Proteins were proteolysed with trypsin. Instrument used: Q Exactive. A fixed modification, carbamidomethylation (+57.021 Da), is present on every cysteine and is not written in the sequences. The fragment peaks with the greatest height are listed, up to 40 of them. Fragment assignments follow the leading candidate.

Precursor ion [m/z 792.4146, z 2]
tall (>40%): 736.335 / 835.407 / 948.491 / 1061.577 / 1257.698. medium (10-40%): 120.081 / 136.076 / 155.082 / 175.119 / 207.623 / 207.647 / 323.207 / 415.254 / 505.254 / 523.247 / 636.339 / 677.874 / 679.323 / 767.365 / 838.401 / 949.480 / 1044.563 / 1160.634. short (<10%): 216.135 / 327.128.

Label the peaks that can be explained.
175.119  y1
679.323  y6
736.335  y7
835.407  y8
948.491  y9
1061.577  y10
1160.634  y11
1257.698  y12
677.874  y13 2+
327.128  b4
523.247  b6
636.339  b7
1044.563  y10-NH3
155.082  internal GP
120.081  Imm-F

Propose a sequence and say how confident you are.
GDGPPVILVGGAFNDR (99%)

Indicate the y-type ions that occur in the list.
y1, y6, y7, y8, y9, y10, y11, y12 and y13.

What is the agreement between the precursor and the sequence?
The computed m/z is 792.4125; the error is therefore +2.7 ppm.

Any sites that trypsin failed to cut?
Count: 0.